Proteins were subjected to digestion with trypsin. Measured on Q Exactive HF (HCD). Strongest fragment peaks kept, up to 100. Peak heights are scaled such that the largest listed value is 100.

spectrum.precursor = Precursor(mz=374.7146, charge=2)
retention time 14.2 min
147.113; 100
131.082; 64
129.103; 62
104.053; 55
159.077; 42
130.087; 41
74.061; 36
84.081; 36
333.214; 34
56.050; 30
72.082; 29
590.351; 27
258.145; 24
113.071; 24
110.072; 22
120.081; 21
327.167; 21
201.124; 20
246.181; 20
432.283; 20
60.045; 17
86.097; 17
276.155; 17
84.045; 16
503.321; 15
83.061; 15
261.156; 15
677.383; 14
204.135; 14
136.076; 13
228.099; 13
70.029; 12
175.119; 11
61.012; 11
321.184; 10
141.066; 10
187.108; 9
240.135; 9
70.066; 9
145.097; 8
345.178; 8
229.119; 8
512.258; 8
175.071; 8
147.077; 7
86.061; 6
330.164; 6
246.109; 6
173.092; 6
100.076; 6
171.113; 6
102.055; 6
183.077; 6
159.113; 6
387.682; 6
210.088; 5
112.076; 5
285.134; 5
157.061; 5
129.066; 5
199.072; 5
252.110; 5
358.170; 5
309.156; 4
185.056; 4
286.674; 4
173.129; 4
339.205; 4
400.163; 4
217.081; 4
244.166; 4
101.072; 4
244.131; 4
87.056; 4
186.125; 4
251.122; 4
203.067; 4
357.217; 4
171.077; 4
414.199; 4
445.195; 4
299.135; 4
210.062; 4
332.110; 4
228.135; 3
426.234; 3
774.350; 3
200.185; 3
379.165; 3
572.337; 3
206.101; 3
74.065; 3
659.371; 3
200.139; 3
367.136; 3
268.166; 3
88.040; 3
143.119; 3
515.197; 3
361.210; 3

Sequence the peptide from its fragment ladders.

From precursor m/z 374.7146 and charge 2+, the neutral mass comes to 747.415 Da.

y fragments, read from the C-terminus, starting with one water and one proton (19.018):
y1 147.113: +128.095 = K
y2 246.181: +99.068 = V
y3 333.214: +87.033 = S
y4 432.283: +99.069 = V
y5 503.321: +71.038 = A
y6 590.351: +87.030 = S
y7 677.383: +87.032 = S
What is left from the last y ion to MH+: 71.04 = A

Reading from the N-terminal end, the b series starts at a proton (1.007):
b2 159.077: +158.070 = a gap consistent with A + S, or G + T
b3 246.109: +87.032 = S

Spectrum assigned to ASSAVSVK (calc. 747.413 Da).

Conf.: high
Fragment annotation:
147.11 y1
246.18 y2
333.21 y3
432.28 y4
503.32 y5
590.35 y6
677.38 y7
159.08 b2
246.11 b3
129.10 y1-H2O
130.09 y1-NH3
572.34 y6-H2O
286.67 y6-H2O 2+
659.37 y7-H2O
141.07 b2-H2O
228.10 b3-H2O
299.14 b4-H2O
131.08 a2
240.14 int SAV-H2O
258.15 int SAV
345.18 int SSAV
60.05 imm(S)
72.08 imm(V)
84.08 imm(K-NH3)